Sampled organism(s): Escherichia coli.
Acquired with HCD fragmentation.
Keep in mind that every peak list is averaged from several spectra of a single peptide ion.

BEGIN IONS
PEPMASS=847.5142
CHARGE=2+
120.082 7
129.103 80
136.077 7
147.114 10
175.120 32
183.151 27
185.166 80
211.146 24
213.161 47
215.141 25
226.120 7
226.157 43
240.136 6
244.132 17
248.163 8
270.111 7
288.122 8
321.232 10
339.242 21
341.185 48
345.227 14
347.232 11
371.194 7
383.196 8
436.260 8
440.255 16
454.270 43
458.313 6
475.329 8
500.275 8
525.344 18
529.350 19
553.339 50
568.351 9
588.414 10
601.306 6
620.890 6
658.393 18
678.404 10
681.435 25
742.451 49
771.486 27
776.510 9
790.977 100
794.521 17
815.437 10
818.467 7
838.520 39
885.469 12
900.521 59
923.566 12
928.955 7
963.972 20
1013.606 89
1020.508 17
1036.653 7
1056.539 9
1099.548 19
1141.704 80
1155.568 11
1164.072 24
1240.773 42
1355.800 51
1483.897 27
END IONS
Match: LPKDVKLEIEAIAVR - 0.60 or LPKDVKIEIEAIAVR - 0.40
Peaks accounted for (top candidate):
m/z 175.120: y1
m/z 183.151: a2
m/z 211.146: b2
m/z 226.157: int(PK)
m/z 244.132: int(KD)
m/z 321.232: b3-18
m/z 339.242: b3
m/z 341.185: int(PKD)
m/z 345.227: y3
m/z 436.260: b4-18
m/z 440.255: int(PKDV)
m/z 454.270: b4
m/z 458.313: y4
m/z 525.344: a5
m/z 529.350: y5
m/z 553.339: b5
m/z 568.351: int(PKDVK)
m/z 620.890: y11^2
m/z 658.393: y6
m/z 678.404: y12^2
m/z 681.435: b6
m/z 742.451: y13^2
m/z 771.486: y7
m/z 776.510: b7-18
m/z 790.977: y14^2
m/z 794.521: b7
m/z 838.520: precursor-18^2
m/z 900.521: y8
m/z 923.566: b8
m/z 1013.606: y9
m/z 1036.653: b9
m/z 1141.704: y10
m/z 1240.773: y11
m/z 1355.800: y12
m/z 1483.897: y13